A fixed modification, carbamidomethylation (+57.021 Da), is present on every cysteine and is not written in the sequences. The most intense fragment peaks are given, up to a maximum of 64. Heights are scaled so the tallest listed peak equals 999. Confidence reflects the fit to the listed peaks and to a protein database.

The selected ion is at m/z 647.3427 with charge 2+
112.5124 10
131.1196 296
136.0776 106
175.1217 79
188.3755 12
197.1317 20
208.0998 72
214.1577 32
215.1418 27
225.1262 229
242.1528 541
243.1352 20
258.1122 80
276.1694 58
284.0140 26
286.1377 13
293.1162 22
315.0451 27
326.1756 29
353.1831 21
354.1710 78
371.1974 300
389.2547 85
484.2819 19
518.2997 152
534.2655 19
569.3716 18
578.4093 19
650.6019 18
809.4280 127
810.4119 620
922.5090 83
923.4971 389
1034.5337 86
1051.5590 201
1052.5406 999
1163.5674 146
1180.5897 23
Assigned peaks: y8+ = 1052.5406 | y6+ = 810.4119 | b2+ = 242.1528 | y7+ = 923.4971 | b3+ = 371.1974 | b2-NH3+ = 225.1262 | y4+ = 518.2997 | y9-NH3+ = 1163.5674 | immonium Y = 136.0776 | y8-H2O+ = 1034.5337 | y3+ = 389.2547 | internal QE = 258.1122 | y1+ = 175.1217 | b3-NH3+ = 354.1710 | y2+ = 276.1694 | a2+ = 214.1577 | internal LT = 215.1418 | y9+ = 1180.5897 | internal YQ[Deamidated] = 293.1162 | b3-H2O+ = 353.1831 | internal LT-H2O = 197.1317 | internal EI = 243.1352 | internal QEIY = 534.2655 | b4+ = 484.2819
Assignment: LQEIYQ[Deamidated]ELTR
How sure: 0.99
Modifications: deamidation on Q6 | Chemical formula: C57H92N14O20 | Calculated monoisotopic mass: 1292.6612 Da | Error: +7.4 ppm | Backbone bonds with an ion: 8 of 9 | Residues the ladder does not order: Y5-Q6

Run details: The sample material stems from Homo sapiens. Digestion enzyme: trypsin. Precursor fragmentation: HCD.